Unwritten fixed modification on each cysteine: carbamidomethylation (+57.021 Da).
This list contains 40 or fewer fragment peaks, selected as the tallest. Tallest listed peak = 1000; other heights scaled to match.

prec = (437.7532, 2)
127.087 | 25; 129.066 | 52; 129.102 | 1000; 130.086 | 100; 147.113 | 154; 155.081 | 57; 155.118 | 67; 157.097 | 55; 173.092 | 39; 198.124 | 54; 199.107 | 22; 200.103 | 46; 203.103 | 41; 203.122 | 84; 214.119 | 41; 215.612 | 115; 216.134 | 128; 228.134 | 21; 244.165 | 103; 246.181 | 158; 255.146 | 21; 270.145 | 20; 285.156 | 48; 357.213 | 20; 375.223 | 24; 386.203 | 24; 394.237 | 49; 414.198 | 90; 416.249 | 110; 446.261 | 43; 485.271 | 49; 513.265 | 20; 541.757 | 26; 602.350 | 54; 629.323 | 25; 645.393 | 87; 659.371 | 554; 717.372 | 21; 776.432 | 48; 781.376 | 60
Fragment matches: 147.113: y1 +K, 246.181: y2 +V, 375.223: y3 +E, 446.261: y4 +A, 602.350: y6 +GV, 659.371: y7 +G, 394.237: y8(2+) +K, 216.134: b2 +SK, 629.323: b7, 129.102: y1-H2O, 130.086: y1-NH3, 357.213: y3-H2O, 198.124: b2-H2O, 199.107: b2-NH3, 255.146: b3-H2O, 214.119: internal GGV, 228.134: internal GVA, 285.156: internal GGVA
Best candidate: SKGGVAEVK, probability 99%
Modifications: none
Chemical formula: C37H67N11O13
Calculated monoisotopic mass: 873.4920 Da
Error: -0.2 ppm
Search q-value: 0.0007
Order taken from the database: G4-V5

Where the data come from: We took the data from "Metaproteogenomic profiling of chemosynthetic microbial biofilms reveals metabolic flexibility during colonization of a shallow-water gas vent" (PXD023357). Recorded for this sample: organism: microbial mat metagenome (Epsilon- and Gammaproteobacteria); material: filamentous microbial biofilm; setting: shallow-water marine gas vent, about 3 m depth; extract: total protein, Laemmli buffer and urea, in-gel trypsin digest; method: label-free nanoLC-MS/MS, C18, Q Exactive HF, data-dependent acquisition. The proteins had been digested by trypsin.